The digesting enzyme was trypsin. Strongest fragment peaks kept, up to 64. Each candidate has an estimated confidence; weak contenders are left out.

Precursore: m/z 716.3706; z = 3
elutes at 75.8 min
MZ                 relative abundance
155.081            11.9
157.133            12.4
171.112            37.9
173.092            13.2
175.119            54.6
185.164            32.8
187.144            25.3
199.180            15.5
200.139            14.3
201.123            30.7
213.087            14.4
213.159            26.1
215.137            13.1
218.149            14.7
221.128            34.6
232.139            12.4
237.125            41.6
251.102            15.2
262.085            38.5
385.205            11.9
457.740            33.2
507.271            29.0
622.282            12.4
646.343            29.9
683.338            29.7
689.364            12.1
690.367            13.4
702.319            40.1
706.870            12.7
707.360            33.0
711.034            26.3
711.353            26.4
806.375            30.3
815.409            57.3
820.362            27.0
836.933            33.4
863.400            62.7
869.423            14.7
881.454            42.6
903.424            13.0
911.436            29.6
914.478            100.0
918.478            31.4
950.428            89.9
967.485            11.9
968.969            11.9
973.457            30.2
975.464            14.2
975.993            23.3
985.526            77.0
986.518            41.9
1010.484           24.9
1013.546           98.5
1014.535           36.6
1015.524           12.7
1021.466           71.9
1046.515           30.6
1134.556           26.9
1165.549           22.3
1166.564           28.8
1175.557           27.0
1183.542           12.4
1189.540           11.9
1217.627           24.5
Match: KC(+57.02)IANDIVVIASGC(+57.02)SAQAAAK [high]
Mods: carbamidomethylation on C2 and carbamidomethylation on C14 | Molecular formula: C89H155N27O30S2 | Calculated mass: 2146.0875 Da | Precursor neutral mass: 2146.090 Da | Residues whose order the peaks leave open: K1-A4, N5-D6, S15-A19, A20-K21
Assigned peaks: 200.139: y2-H2O, 201.123: y2-NH3, 218.149: y2, 237.125: b4++, 457.740: b8++, 507.271: b9++, 646.343: y7, 702.319: b6, 806.375: y8, 815.409: b7, 863.400: y9, 914.478: b8, 950.428: y10, 1013.546: b9, 1021.466: y11, 1134.556: y12